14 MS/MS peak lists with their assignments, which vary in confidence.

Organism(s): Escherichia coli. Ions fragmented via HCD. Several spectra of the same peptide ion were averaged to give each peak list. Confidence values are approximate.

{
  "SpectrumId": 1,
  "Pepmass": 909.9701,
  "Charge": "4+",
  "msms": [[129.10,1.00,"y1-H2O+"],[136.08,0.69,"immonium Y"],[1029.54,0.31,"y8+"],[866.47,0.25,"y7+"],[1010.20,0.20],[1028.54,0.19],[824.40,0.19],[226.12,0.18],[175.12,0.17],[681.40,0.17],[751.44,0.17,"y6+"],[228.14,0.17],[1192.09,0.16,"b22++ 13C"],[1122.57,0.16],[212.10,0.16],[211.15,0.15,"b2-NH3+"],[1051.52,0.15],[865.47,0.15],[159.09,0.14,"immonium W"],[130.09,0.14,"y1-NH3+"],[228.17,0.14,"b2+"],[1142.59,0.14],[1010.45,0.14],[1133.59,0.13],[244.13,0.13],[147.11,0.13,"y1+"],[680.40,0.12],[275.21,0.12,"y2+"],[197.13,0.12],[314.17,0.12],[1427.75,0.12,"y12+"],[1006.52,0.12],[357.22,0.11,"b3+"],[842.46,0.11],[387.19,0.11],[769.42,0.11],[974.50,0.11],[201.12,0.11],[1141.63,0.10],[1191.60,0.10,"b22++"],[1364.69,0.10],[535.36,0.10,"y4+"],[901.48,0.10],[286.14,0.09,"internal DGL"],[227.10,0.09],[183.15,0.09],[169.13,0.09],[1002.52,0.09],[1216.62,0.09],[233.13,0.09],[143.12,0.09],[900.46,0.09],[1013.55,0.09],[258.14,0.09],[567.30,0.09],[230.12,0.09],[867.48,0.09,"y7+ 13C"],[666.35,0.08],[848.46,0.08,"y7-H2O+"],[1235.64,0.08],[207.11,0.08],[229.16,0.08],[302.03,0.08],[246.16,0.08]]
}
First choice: VKETPNATWPVHAVITNSTYDGLLYN[Deamidated]TDFIKK - 0.55; else VKETPN[Deamidated]ATWPVHAVITNSTYDGLLYNTDFIKK - 0.30
The peaks do not settle the modification site.

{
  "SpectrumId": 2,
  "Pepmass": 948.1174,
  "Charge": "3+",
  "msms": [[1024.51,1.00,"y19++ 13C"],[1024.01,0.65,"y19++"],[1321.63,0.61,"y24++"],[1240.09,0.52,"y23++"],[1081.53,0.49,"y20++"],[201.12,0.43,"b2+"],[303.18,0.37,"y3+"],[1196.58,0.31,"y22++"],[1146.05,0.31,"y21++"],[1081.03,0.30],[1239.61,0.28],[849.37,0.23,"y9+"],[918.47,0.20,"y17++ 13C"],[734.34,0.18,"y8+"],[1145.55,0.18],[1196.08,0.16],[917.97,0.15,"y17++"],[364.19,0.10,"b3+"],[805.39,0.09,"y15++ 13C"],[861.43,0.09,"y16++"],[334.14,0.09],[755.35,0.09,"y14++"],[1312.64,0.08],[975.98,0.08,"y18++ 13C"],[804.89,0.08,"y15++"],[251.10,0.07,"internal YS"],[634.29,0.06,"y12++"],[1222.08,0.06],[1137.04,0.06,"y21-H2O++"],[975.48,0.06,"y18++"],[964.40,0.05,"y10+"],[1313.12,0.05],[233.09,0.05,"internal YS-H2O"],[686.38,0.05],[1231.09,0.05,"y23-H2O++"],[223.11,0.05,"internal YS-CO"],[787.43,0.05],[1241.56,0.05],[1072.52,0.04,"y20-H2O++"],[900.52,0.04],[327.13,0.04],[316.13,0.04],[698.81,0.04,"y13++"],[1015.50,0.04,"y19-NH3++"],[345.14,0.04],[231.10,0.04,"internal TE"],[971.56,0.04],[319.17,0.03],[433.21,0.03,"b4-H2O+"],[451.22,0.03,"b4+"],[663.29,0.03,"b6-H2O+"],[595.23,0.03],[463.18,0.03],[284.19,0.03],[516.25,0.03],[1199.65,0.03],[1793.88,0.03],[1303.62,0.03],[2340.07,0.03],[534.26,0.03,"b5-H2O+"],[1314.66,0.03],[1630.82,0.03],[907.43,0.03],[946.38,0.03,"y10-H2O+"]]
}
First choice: TVYSTEN[Deamidated]PDLLVLEFRN[Deamidated]DTSAGDGAR - 0.99
Chemical formula: C121H188N32O47; Explained intensity: 78%

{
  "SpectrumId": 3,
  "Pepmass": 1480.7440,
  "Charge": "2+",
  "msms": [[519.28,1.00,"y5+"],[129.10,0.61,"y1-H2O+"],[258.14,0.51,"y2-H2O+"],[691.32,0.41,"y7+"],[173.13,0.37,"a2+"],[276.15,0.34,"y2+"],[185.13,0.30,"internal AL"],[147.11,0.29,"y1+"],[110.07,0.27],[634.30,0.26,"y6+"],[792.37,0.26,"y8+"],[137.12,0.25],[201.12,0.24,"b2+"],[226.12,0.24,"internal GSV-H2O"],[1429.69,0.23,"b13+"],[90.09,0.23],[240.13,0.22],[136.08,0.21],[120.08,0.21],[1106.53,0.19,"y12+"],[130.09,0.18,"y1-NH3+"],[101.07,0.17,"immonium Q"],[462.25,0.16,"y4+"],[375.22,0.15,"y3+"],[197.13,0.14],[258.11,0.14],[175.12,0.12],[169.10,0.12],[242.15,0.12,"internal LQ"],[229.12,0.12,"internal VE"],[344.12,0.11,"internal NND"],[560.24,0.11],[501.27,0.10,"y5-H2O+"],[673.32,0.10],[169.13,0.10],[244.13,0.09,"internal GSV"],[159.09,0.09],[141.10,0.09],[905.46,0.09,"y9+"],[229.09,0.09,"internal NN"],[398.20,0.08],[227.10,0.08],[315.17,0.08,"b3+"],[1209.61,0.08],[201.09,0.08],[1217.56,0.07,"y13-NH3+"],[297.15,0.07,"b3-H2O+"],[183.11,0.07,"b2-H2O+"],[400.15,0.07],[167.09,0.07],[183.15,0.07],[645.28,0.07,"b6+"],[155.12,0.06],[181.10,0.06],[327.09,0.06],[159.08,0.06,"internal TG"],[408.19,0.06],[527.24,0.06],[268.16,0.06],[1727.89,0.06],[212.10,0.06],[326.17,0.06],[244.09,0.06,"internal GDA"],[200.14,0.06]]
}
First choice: TVNNDTLTIREGDALLQGGSLTGN[Deamidated]GSVEK - 0.99
Chemical formula: C122H206N36O49; Explained intensity: 67%

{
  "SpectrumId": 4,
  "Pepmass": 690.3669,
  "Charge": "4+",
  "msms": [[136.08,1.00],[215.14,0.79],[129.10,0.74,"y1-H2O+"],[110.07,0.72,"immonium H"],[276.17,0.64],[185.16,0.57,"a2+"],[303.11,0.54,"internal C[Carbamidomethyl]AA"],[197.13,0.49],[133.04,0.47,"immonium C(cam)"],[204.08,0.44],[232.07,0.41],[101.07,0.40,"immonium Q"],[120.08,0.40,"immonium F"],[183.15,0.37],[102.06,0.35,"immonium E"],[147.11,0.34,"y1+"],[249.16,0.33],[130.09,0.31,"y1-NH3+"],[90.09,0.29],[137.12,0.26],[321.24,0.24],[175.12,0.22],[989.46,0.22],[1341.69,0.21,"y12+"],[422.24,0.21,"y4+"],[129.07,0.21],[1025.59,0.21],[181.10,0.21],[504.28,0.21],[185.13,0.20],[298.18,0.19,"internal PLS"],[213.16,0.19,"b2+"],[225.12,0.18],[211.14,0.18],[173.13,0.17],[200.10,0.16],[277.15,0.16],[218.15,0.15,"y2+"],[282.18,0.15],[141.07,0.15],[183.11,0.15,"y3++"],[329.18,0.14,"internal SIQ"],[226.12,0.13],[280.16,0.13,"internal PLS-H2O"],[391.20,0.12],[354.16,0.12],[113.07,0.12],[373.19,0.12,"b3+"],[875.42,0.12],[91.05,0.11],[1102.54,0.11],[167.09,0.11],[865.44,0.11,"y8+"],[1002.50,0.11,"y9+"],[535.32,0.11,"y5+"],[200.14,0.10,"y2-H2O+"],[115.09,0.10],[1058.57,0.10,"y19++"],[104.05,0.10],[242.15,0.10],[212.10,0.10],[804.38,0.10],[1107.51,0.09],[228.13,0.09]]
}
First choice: VLC[Carbamidomethyl]AAQPLSIQVHPNKHNSEIGFAK - 0.90
Chemical formula: C122H196N36O35S; Explained intensity: 42%

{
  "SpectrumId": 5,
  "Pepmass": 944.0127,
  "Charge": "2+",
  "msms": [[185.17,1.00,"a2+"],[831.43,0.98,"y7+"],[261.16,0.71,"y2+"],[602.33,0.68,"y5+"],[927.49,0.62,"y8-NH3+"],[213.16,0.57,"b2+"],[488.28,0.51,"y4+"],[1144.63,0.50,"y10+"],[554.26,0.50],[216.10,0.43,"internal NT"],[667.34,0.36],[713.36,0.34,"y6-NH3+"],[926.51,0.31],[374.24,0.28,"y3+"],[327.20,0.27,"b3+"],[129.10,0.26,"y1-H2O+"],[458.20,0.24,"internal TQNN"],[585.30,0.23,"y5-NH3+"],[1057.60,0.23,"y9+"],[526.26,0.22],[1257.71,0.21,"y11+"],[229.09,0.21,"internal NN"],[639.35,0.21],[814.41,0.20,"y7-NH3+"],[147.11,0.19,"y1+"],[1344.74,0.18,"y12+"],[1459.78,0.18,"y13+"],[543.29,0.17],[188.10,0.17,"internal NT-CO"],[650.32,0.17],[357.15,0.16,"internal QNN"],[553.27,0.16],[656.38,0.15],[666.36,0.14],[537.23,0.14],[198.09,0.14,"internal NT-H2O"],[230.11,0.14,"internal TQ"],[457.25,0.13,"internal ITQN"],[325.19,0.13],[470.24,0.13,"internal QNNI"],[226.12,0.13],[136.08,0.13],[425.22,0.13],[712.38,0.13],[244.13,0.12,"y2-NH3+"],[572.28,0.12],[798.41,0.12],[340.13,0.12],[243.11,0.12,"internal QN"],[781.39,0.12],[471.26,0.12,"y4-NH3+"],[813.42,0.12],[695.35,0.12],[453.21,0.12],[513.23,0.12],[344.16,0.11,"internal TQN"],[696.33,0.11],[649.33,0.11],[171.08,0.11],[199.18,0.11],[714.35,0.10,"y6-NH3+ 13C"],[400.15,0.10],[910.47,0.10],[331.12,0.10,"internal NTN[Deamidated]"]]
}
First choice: VINTN[Deamidated]SLSLITQNNINK - 0.98
Chemical formula: C80H139N23O29; Explained intensity: 69%

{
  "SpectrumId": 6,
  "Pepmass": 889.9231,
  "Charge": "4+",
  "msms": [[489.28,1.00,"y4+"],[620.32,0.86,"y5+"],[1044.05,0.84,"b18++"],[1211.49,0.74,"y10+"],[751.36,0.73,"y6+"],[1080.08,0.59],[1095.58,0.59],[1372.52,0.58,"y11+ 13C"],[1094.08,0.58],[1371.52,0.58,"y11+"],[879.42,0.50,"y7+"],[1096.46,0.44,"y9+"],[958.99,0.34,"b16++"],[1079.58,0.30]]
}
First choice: VRDEFATFFHRPQTLALGVC[Carbamidomethyl]N[Deamidated]GC[Carbamidomethyl]QMMSNLR - 0.90
Chemical formula: C152H238N46O45S4; Explained intensity: 76%

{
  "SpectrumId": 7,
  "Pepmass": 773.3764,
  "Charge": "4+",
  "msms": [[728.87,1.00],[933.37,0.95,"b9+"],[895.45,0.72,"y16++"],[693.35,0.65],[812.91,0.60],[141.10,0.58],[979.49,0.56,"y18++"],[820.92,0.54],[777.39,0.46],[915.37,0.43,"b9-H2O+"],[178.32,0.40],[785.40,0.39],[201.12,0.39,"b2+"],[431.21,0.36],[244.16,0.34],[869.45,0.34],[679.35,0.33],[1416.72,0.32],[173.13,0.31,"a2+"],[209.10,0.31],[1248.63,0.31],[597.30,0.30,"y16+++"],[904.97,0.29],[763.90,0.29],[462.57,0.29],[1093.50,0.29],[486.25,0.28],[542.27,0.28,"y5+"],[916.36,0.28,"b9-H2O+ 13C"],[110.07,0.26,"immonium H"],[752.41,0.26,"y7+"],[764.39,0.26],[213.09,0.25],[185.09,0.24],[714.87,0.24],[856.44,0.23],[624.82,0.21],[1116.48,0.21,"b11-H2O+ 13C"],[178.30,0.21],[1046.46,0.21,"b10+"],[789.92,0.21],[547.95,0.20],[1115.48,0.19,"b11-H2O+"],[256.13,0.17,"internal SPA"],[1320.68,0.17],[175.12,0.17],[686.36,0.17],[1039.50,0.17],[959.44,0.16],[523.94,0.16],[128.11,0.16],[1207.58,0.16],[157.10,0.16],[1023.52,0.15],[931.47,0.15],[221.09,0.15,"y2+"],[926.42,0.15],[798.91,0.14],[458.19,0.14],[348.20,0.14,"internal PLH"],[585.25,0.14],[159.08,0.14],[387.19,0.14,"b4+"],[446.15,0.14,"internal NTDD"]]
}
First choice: VTGETNTDDLSPAPDAWSRPDIPLHALAM - 0.90
Chemical formula: C134H208N36O46S; Explained intensity: 32%

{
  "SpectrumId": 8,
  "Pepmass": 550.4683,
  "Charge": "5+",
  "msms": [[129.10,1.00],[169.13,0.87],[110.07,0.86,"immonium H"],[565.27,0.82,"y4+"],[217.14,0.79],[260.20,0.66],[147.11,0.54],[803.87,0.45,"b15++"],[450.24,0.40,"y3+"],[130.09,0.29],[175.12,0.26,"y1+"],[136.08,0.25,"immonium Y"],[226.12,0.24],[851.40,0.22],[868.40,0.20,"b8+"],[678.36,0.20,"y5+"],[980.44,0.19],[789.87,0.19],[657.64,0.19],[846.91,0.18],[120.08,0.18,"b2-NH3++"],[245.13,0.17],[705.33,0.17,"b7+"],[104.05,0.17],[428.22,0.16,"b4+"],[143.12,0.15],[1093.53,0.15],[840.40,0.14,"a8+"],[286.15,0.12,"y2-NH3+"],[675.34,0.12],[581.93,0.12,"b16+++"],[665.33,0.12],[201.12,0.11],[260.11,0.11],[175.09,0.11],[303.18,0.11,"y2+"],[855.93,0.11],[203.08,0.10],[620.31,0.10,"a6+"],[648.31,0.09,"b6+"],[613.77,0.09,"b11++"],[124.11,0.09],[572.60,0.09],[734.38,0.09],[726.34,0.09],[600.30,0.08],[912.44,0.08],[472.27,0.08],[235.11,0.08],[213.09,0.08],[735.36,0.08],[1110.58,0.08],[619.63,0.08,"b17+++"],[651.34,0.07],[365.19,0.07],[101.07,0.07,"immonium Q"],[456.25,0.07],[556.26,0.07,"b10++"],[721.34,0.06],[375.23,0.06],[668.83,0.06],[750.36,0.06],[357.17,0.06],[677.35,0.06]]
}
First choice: VRGDYGGYKDDSGVHHLN[Deamidated]VLDFQR - 0.99
Chemical formula: C120H178N36O39; Explained intensity: 37%

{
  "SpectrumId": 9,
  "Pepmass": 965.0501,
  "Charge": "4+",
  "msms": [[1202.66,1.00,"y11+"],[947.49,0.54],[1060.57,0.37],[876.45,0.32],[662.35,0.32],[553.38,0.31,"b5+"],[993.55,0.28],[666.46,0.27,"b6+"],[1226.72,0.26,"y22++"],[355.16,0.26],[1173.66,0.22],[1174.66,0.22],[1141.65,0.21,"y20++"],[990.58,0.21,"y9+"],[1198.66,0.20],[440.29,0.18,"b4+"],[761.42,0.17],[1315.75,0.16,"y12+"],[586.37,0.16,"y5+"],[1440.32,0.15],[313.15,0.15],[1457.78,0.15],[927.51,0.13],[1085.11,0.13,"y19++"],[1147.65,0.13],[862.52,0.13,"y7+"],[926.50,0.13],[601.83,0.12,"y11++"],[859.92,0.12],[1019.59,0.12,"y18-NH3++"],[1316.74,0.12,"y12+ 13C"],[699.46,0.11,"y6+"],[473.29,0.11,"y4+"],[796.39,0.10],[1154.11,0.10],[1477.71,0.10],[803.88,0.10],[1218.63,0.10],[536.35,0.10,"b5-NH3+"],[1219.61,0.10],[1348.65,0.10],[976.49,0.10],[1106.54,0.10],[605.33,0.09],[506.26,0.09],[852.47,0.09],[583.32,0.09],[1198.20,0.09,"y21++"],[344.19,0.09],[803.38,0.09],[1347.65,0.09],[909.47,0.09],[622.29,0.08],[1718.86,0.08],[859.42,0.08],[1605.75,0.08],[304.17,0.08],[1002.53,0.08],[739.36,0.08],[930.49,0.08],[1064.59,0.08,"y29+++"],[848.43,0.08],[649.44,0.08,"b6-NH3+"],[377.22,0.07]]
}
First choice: VLINLLPN[Deamidated]TPETVGIINQQLLEKLPDGAYLLNLAR - 0.90
Chemical formula: C176H294N44O52; Explained intensity: 38%

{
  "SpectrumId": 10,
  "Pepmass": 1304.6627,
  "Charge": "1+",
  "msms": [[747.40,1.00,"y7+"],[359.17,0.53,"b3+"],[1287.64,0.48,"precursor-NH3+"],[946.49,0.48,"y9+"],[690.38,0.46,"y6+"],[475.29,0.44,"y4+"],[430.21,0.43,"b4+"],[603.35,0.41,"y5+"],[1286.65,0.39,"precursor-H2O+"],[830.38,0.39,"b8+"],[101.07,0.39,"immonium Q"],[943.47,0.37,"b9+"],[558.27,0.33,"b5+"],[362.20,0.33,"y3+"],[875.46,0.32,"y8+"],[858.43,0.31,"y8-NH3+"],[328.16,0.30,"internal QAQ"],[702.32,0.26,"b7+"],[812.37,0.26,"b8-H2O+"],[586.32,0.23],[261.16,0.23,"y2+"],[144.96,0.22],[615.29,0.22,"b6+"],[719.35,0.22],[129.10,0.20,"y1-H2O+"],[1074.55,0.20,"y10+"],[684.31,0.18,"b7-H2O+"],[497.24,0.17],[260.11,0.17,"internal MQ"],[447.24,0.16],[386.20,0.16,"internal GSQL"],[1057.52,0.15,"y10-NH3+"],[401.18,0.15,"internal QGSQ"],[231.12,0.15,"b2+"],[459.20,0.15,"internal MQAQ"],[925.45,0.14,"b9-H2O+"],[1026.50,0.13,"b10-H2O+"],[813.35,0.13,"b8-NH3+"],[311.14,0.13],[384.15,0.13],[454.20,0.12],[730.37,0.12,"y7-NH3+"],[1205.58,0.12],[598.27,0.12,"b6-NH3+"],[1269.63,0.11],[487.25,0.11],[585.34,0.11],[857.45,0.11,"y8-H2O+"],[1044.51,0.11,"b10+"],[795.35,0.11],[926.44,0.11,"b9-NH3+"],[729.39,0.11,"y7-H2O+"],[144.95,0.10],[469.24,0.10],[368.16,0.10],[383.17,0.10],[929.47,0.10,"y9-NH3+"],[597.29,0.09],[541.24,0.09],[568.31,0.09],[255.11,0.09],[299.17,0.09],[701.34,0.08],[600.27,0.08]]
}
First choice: VMQAQGSQLTNK - 0.99
Chemical formula: C53H93N17O19S; Explained intensity: 79%

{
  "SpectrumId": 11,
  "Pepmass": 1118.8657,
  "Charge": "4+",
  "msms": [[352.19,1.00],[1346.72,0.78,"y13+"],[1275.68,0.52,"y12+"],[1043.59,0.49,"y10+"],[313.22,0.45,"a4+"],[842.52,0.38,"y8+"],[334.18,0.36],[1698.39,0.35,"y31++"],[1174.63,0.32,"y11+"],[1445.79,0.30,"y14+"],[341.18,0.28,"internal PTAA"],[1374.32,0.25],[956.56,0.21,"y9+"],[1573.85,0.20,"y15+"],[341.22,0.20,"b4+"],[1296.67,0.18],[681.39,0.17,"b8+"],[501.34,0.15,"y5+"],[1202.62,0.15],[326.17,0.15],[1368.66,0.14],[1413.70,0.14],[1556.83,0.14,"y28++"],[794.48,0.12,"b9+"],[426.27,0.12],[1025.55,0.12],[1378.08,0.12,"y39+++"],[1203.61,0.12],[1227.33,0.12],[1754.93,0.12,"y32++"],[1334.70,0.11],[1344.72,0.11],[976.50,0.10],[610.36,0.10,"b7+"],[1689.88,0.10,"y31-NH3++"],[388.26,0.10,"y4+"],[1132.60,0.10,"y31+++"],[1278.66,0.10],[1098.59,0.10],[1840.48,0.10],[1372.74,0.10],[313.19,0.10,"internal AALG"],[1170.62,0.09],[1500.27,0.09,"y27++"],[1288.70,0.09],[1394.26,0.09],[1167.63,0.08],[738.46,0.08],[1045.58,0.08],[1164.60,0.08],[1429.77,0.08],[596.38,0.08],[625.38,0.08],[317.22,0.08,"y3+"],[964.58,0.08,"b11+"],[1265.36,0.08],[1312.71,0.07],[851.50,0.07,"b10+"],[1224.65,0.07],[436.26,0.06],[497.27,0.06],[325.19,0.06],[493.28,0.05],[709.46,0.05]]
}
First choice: VGALPTAALGILPSVIGQFHQQQKETTLQVATMSNPMILAGLK - 0.90
Chemical formula: C200H335N53O58S2; Explained intensity: 56%

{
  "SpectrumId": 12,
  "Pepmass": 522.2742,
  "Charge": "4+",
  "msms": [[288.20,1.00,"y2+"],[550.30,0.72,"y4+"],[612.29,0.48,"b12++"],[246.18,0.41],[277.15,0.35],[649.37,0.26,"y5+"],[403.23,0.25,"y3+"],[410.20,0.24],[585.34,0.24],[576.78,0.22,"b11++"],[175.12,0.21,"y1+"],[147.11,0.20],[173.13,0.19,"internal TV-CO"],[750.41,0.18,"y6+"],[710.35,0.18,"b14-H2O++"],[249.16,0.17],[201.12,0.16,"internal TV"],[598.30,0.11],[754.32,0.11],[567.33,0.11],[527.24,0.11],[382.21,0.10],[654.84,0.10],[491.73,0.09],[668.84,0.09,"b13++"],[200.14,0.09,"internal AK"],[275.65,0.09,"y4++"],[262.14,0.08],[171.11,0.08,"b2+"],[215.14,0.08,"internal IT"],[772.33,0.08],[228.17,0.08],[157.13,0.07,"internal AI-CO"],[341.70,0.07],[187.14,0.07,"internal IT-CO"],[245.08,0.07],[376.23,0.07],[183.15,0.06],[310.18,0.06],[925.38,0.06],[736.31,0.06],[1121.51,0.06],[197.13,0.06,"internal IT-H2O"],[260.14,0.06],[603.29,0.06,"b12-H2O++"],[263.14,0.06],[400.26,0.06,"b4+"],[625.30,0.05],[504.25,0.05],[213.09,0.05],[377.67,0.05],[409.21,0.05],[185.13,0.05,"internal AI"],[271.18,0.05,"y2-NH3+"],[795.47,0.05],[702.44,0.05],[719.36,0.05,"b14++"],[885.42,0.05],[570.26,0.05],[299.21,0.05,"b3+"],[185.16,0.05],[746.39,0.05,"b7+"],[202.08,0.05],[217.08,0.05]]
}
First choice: VAKTMNTPHGDAITVFDLR - 0.99
Chemical formula: C91H148N26O28S; Explained intensity: 56%

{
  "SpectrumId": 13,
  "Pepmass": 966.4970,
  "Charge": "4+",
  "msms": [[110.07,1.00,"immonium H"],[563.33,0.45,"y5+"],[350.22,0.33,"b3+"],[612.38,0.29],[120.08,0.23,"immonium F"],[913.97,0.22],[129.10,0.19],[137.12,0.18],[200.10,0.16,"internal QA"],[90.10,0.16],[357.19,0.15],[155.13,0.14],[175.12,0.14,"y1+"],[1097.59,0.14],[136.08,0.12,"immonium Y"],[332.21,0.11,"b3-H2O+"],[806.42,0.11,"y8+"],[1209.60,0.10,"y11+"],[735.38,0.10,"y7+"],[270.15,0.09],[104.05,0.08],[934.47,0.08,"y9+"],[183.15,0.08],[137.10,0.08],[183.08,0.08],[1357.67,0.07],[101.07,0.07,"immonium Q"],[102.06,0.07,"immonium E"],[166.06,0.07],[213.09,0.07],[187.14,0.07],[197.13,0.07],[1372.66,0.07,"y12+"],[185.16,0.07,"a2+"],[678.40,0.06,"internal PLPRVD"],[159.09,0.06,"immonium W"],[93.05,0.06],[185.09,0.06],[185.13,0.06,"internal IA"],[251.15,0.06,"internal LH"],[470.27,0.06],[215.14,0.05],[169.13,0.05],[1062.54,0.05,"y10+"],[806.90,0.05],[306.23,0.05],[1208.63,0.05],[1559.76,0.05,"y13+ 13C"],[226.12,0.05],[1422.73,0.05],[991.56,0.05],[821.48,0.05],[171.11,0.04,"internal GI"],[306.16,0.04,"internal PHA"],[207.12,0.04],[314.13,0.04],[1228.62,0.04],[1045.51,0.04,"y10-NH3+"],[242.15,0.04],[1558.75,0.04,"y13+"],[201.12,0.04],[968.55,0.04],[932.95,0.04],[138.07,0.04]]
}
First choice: VLHPLPRVDEIATDVDKTPHAWYFQQAGN[Deamidated]GIFAR - 0.90
Chemical formula: C177H264N48O50; Explained intensity: 54%

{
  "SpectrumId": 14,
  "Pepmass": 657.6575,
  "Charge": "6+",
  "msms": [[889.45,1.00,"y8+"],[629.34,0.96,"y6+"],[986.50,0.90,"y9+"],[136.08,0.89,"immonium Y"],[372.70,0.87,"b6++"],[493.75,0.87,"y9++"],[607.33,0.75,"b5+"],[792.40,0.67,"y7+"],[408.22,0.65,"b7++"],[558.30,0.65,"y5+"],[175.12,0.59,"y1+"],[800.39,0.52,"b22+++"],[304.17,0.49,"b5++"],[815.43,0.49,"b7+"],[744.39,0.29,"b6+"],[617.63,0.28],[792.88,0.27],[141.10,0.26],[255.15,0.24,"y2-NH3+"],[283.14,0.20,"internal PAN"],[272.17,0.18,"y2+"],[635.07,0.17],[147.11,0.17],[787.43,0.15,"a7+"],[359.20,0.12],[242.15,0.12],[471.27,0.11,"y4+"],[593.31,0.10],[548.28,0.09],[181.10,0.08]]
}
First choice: VHRVN[Deamidated]HAPANAQEHEAARPSPQHQYQPPYASAQPR - 0.90
Chemical formula: C170H254N58O52; Explained intensity: 87%